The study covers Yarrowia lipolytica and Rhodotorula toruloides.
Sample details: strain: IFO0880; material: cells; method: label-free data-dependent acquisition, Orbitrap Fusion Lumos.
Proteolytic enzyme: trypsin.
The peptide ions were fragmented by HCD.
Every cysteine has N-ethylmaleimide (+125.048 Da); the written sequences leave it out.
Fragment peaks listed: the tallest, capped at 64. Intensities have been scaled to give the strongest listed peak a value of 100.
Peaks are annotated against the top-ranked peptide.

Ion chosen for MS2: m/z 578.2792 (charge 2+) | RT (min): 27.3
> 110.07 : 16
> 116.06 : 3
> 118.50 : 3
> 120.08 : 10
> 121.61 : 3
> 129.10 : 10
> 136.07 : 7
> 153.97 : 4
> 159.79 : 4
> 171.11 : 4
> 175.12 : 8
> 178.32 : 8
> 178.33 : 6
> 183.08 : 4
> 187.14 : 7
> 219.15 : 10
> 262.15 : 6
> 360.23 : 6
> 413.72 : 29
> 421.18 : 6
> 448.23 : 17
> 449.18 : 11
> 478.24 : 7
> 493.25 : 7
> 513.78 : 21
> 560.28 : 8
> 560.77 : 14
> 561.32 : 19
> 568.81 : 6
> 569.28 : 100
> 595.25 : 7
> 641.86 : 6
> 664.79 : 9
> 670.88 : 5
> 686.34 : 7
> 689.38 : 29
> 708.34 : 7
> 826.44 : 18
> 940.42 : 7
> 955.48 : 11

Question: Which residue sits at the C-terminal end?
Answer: R = arginine.

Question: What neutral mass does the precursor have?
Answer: 1154.544 Da, found by subtracting 1.00728 from the m/z and multiplying the difference by 2.

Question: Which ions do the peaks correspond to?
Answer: 569.28 p-H2O++; 413.72 y6++; 689.38 y5; 561.32 y4; 826.44 y6; 448.23 y3; 110.07 imm(H); 955.48 y7; 449.18 b4-H2O; 175.12 y1; 595.25 b5; 708.34 b6; 478.24 y7++; 262.15 y2; 183.08 b2-H2O

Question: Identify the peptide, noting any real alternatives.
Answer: EAEHQIWSR
Confidence: secure
Alternatives: n/a

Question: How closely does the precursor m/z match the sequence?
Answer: Theory gives m/z 578.2807; the error is then -2.6 ppm.

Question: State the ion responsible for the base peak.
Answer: The signal at m/z 569.28 is annotated p-H2O++: the whole peptide after loss of water.

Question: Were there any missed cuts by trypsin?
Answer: None were missed.